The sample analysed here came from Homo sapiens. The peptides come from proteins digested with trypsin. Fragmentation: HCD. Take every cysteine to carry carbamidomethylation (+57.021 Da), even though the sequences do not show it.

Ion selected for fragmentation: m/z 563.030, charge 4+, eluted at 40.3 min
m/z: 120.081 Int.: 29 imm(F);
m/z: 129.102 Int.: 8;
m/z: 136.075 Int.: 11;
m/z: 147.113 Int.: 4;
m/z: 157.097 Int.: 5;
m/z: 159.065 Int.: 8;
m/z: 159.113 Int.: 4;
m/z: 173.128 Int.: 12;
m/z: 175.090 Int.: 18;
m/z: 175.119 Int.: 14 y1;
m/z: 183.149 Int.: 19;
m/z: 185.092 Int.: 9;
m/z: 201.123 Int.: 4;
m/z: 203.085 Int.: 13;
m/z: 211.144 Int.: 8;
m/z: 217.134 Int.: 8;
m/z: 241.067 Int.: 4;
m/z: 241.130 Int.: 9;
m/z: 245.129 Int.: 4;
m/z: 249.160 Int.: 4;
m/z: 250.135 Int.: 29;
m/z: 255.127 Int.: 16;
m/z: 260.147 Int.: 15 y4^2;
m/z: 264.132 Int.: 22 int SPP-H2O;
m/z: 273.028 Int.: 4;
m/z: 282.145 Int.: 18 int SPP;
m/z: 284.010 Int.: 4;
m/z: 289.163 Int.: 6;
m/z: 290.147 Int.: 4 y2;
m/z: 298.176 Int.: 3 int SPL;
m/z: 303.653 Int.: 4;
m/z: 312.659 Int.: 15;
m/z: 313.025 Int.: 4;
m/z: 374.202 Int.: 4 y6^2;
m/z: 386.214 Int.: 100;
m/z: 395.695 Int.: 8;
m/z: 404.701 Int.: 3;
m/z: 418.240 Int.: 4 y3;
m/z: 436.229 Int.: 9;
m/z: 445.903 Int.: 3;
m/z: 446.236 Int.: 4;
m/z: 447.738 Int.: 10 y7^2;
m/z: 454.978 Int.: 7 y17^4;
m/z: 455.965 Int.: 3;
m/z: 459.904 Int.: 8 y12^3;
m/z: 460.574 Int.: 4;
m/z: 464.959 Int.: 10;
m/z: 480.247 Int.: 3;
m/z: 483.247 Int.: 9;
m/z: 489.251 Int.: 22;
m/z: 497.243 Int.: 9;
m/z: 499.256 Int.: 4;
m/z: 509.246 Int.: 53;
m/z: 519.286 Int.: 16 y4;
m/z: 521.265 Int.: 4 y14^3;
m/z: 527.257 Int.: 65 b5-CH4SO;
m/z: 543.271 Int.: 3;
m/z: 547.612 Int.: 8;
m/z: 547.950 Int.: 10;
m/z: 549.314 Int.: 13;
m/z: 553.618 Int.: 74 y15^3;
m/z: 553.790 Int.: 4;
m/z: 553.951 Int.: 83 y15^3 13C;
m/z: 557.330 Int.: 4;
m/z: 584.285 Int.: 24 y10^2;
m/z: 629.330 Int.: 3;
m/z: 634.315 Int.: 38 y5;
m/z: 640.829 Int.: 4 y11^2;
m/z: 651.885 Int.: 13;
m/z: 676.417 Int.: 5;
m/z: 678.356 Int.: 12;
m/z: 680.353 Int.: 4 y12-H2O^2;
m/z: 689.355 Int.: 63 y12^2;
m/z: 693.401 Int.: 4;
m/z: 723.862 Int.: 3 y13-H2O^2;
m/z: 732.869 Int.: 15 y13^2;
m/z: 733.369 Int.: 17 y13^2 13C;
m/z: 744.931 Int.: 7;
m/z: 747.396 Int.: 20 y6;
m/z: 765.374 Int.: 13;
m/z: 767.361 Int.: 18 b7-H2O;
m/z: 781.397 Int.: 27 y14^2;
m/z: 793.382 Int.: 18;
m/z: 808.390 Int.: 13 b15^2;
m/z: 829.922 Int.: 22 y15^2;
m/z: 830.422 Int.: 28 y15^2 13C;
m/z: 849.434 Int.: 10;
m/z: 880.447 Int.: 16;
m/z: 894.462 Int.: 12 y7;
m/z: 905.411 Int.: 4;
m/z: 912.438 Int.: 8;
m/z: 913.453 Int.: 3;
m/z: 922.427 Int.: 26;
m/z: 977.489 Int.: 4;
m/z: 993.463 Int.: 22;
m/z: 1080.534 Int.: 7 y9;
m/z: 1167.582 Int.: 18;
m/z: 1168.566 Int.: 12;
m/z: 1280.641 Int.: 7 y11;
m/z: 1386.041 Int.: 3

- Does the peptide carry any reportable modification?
  Yes. Modification(s): oxidation on M3.

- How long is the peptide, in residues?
  Length: 20 residues.

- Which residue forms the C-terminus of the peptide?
  R, that is, arginine.

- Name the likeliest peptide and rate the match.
  REM[+15.9949]ASPPSPLSGEFLDTKDR
Match probability: 0.90